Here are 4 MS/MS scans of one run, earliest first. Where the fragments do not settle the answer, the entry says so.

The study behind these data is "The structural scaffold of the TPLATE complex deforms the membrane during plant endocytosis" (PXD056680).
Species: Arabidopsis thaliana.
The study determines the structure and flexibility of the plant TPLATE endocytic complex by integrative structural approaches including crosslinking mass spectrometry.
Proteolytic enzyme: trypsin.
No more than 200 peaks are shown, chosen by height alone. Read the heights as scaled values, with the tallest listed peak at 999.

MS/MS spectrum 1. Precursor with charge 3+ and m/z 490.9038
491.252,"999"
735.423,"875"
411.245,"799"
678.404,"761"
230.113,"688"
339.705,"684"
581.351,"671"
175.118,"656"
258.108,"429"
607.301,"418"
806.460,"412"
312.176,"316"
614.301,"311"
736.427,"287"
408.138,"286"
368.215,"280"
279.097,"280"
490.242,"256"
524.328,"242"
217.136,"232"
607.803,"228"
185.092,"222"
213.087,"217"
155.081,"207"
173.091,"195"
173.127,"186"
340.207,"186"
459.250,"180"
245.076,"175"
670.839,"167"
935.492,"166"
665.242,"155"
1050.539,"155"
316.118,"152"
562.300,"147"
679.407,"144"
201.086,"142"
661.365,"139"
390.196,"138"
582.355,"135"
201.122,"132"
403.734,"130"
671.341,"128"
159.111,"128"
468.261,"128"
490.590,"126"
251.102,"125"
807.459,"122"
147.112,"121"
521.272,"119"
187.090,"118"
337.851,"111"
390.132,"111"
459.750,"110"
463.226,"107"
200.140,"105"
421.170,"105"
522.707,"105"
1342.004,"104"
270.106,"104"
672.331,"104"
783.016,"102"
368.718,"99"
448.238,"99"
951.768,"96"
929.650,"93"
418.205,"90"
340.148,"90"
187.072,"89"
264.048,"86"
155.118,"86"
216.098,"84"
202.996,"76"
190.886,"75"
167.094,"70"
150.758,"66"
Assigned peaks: {"175.118": "y1", "312.176": "y2", "411.245": "y3", "524.328": "y4", "581.351": "y5", "678.404": "y6", "339.705": "y6++", "735.423": "y7", "368.215": "y7++", "806.460": "y8", "403.734": "y8++", "607.301": "y11++", "258.108": "b2", "421.170": "b3", "665.242": "b5", "459.250": "y9-H2O++", "230.113": "a2", "155.081": "internal-GP", "173.091": "internal-EA-CO", "201.086": "internal-EA", "245.076": "internal-DE", "251.102": "internal-YD-CO", "279.097": "internal-YD", "408.138": "internal-EYD", "340.207": "y6++ M+1", "368.718": "y7++ M+1", "459.750": "y9-H2O++ M+1", "582.355": "y5 M+1", "607.803": "y11++ M+1", "679.407": "y6 M+1", "736.427": "y7 M+1", "807.459": "y8 M+1"}
Best match: [+57.0215]-AEYDEAGPGIVHR
Confidence: 60%
Could also be: AE[+57.0215]YDEAGPGIVHR, probability 10%; other, probability 30%
Too few site-determining ions to place the modification firmly.

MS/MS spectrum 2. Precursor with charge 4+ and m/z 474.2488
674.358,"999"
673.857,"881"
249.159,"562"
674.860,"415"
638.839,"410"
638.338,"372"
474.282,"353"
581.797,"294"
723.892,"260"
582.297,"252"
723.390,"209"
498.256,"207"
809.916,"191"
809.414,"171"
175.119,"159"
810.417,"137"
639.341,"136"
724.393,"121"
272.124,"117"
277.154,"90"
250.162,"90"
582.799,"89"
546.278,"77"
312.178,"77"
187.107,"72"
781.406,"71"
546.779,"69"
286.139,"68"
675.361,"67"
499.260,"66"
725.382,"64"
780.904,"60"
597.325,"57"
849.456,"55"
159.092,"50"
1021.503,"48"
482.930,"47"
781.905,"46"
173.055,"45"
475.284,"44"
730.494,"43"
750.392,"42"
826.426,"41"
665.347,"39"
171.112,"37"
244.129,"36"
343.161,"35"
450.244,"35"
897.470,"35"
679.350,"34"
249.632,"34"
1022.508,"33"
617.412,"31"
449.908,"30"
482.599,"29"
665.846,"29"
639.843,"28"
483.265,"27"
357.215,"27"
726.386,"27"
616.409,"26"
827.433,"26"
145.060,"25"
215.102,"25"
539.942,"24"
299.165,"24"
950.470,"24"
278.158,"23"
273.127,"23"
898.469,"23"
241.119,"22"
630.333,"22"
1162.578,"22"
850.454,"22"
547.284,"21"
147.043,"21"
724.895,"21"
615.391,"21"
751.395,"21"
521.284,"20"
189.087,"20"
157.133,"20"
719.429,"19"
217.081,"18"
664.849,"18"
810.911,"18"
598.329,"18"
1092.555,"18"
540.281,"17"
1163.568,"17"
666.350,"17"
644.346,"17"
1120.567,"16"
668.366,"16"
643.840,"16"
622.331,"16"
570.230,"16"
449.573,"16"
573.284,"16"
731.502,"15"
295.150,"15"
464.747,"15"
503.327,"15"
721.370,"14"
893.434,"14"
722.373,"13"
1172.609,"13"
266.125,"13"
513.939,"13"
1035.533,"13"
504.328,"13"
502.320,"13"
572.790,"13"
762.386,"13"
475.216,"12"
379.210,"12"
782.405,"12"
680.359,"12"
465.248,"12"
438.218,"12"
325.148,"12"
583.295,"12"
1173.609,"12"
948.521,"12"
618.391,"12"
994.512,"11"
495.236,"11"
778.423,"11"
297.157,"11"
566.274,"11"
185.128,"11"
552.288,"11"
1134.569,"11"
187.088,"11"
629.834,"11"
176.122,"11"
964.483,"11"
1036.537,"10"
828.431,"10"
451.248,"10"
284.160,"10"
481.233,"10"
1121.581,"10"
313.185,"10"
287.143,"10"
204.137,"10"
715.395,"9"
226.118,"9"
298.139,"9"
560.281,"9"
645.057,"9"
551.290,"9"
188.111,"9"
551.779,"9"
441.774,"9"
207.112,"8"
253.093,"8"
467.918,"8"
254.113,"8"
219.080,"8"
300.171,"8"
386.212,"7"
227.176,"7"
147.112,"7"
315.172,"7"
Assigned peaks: {"175.119": "y1", "312.178": "y2", "498.256": "y3", "249.632": "y3++", "597.325": "y4", "299.165": "y4++", "668.366": "y5", "725.382": "y6", "826.426": "y7", "897.470": "y8", "546.278": "y9++", "1162.578": "y10", "581.797": "y10++", "638.338": "y11++", "673.857": "y12++", "449.573": "y12+++", "723.390": "y13++", "482.599": "y13+++", "780.904": "y14++", "809.414": "y15++", "539.942": "y15+++", "277.154": "b2", "295.150": "y2-NH3", "481.233": "y3-NH3", "241.119": "y3-NH3++", "572.790": "y10-H2O++", "573.284": "y10-NH3++", "664.849": "y12-H2O++", "665.347": "y12-NH3++", "249.159": "a2", "145.060": "internal-GD-CO", "157.133": "internal-AI-CO", "171.112": "internal-LG", "173.055": "internal-GD", "185.128": "internal-AI", "187.107": "internal-DV-CO", "215.102": "internal-DV", "266.125": "internal-AH[+57.0215]", "272.124": "internal-GDV", "286.139": "internal-LGD", "343.161": "internal-GDVA", "379.210": "internal-IAH[+57.0215]", "450.244": "internal-AIAH[+57.0215]", "159.092": "immonium W", "176.122": "y1 M+1", "188.111": "internal-DV-CO M+1", "250.162": "a2 M+1", "273.127": "internal-GDV M+1", "278.158": "b2 M+1", "287.143": "internal-LGD M+1", "451.248": "internal-AIAH[+57.0215] M+1", "482.930": "y13+++ M+1", "483.265": "y13+++ M+2", "499.260": "y3 M+1", "546.779": "y9++ M+1", "547.284": "y9++ M+2", "582.297": "y10++ M+1", "582.799": "y10++ M+2", "583.295": "y10++ M+3", "598.329": "y4 M+1", "638.839": "y11++ M+1", "639.341": "y11++ M+2", "639.843": "y11++ M+3", "665.846": "y12-NH3++ M+1", "666.350": "y12-NH3++ M+2", "674.358": "y12++ M+1", "674.860": "y12++ M+2", "675.361": "y12++ M+3", "723.892": "y13++ M+1", "724.393": "y13++ M+2", "724.895": "y13++ M+3", "726.386": "y6 M+1", "781.406": "y14++ M+1", "781.905": "y14++ M+2", "782.405": "y14++ M+3", "809.916": "y15++ M+1", "810.417": "y15++ M+2", "810.911": "y15++ M+3", "827.433": "y7 M+1", "828.431": "y7 M+2", "898.469": "y8 M+1"}
Best match: YLGDVAIAH[+57.0215]ATGAVWHR
Confidence: 90%
Modified residues: carbamidomethylation on H9; Error: +0.8 ppm; Bonds covered: 15 of 16

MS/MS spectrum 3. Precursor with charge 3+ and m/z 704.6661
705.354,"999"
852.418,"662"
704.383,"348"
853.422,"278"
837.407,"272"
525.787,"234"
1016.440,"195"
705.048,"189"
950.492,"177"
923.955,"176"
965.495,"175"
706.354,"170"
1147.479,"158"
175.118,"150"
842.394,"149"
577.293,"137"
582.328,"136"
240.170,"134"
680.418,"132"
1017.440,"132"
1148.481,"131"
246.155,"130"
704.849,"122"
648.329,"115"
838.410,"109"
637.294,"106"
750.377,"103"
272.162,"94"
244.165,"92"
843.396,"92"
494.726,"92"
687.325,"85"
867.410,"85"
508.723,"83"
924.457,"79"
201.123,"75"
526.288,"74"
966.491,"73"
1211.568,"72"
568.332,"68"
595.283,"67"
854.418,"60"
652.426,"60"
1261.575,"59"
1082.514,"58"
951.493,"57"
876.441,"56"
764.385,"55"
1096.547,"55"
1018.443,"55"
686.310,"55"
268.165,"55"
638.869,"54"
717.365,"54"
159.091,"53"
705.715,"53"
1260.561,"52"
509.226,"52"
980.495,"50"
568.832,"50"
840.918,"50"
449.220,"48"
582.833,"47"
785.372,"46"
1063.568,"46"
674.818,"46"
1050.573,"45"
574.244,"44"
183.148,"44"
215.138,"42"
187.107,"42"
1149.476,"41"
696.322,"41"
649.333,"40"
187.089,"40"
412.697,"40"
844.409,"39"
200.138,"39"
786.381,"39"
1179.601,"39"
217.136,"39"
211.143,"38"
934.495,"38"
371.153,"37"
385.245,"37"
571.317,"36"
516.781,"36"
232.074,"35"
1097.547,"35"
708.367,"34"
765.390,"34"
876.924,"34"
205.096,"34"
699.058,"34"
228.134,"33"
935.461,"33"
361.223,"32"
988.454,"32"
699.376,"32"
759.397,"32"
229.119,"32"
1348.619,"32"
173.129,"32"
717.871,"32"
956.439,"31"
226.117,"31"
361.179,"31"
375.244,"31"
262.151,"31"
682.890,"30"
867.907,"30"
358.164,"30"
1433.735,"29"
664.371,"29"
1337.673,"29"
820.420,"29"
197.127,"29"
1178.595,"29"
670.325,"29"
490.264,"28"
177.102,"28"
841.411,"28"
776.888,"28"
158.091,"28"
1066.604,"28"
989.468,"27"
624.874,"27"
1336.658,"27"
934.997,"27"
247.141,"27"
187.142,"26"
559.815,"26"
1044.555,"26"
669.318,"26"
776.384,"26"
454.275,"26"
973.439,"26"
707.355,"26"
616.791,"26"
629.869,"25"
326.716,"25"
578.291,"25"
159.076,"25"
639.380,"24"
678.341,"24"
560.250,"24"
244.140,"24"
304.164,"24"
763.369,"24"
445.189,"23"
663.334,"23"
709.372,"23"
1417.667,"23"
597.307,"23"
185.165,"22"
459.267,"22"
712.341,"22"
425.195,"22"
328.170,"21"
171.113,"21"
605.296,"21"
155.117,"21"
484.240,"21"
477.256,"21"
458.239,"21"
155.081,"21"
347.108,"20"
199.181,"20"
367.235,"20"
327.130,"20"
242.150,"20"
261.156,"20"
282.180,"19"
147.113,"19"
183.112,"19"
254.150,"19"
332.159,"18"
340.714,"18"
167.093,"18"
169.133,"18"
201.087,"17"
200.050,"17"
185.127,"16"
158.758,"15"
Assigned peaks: no assignments
Best match: not identified

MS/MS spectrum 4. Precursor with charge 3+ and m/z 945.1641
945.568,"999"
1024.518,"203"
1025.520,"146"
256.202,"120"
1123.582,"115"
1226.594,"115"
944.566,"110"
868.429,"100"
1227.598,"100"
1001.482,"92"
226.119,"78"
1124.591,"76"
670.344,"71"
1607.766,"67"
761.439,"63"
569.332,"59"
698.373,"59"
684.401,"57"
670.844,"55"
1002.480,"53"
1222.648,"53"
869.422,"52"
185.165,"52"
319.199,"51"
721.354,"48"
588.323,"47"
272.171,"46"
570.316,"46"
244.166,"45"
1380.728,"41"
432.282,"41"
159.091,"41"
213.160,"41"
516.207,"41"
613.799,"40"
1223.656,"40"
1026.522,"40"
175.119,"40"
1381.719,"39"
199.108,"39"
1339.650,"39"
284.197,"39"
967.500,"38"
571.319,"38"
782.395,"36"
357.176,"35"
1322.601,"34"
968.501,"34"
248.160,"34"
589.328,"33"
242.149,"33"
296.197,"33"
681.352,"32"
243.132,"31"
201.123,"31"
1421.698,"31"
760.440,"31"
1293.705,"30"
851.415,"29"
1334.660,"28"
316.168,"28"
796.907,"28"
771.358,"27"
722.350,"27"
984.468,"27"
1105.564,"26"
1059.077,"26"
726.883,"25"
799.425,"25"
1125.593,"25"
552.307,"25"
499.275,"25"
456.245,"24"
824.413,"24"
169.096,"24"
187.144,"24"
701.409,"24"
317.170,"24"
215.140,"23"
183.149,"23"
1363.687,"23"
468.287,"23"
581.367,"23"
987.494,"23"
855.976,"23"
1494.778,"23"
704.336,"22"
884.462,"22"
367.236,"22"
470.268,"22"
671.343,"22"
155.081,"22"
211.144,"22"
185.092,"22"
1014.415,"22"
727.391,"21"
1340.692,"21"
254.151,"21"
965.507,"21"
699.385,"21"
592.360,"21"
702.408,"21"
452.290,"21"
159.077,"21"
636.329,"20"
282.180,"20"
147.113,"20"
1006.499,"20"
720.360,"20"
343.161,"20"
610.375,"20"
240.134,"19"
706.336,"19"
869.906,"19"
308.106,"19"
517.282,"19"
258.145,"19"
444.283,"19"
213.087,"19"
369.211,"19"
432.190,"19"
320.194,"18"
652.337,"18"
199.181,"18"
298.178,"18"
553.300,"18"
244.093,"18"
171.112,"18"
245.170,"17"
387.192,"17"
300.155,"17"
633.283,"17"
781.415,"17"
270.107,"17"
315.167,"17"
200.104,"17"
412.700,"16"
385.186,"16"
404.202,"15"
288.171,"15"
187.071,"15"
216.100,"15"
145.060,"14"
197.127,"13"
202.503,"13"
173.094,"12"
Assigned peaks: {"147.113": "y1", "248.160": "y2", "319.199": "y3", "432.282": "y4", "721.354": "y6", "868.429": "y7", "967.500": "y8", "1024.518": "y9", "1123.582": "y10", "1222.648": "y11", "1293.705": "y12", "1380.728": "y13", "213.160": "b2", "456.245": "b4", "569.332": "b5", "698.373": "b6", "799.425": "b7", "1001.482": "b9", "1226.594": "b11", "704.336": "y6-NH3", "1006.499": "y9-H2O", "1105.564": "y10-H2O", "553.300": "y10-H2O++", "1363.687": "y13-NH3", "965.507": "y18-NH3++", "552.307": "b5-NH3", "681.352": "b6-NH3", "781.415": "b7-H2O", "782.395": "b7-NH3", "869.422": "b8-NH3", "984.468": "b9-NH3", "185.165": "a2", "155.081": "internal-AT-H2O", "159.077": "internal-SA", "171.112": "internal-AV", "173.094": "internal-AT", "185.092": "internal-DP-CO", "201.123": "internal-LS", "213.087": "internal-DP", "216.100": "internal-EN-CO", "226.119": "internal-PQ", "240.134": "internal-SAV-H2O", "242.149": "internal-QI", "244.093": "internal-EN", "258.145": "internal-SAV", "308.106": "internal-FC[+57.0215]", "343.161": "internal-VEN", "357.176": "internal-ENL", "452.290": "internal-PQIL", "968.501": "y8 M+1", "1002.480": "b9 M+1", "1025.520": "y9 M+1", "1026.522": "y9 M+2", "1124.591": "y10 M+1", "1125.593": "y10 M+2", "1223.656": "y11 M+1", "1227.598": "b11 M+1", "1381.719": "y13 M+1"}
Best match: LVENLETSDPQILSAVVGVFC[+57.0215]ELATK at M+1
Confidence: 99%
Modified residues: carbamidomethylation on C21; Bonds covered: 19 of 25